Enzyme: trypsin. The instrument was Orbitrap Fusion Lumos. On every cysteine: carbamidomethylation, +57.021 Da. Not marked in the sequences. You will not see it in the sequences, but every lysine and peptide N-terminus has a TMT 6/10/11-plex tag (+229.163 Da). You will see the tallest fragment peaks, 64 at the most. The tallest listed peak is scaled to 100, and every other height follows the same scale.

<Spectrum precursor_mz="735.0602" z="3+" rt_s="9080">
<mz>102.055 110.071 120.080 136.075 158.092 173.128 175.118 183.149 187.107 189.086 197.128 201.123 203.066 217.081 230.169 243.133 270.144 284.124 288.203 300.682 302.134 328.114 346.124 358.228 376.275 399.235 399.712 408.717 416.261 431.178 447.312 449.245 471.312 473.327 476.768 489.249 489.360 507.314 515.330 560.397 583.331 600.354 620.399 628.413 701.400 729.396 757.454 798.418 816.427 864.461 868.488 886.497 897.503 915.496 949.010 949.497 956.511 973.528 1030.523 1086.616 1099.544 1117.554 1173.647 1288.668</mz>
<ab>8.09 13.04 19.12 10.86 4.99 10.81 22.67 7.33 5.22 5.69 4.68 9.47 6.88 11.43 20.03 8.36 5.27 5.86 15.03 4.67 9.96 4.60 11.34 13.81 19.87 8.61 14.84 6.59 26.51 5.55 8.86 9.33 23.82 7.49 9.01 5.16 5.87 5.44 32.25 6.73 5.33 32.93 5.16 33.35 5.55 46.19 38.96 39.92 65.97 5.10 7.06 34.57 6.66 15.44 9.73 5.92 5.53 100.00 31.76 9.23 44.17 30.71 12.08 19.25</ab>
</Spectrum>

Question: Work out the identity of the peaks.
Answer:
102.055 imm(E)
158.092 y1-NH3
173.128 SL-CO internal
175.118 y1
187.107 SV internal
189.086 ES-CO internal
201.123 SL internal
203.066 DS internal
217.081 ES internal
230.169 intact tag
243.133 LE internal
284.124 SVD-H2O internal
288.203 y2
302.134 SVD internal
328.114 EES-H2O internal
346.124 EES internal
358.228 b1
399.235 y3-NH3
416.261 y3
431.178 ESVD internal
471.312 b2
515.330 y4
583.331 b3-NH3
600.354 b3
628.413 y5
701.400 a4
729.396 b4
757.454 y6
798.418 b5-H2O
816.427 b5
868.488 y7-H2O
886.497 y7
915.496 b6
956.511 y8-NH3
973.528 y8
1030.523 b7
1086.616 y9
1099.544 b8-H2O
1117.554 b8
1173.647 y10
1288.668 y11

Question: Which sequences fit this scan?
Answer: QLEESVDSLSEELVQLR
Confidence: 99%

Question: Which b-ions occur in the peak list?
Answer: b1, b2, b3, b4, b5, b6, b7 and b8.

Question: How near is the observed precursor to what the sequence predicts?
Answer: Using the theoretical m/z of 735.0600, one obtains an error of +0.2 ppm.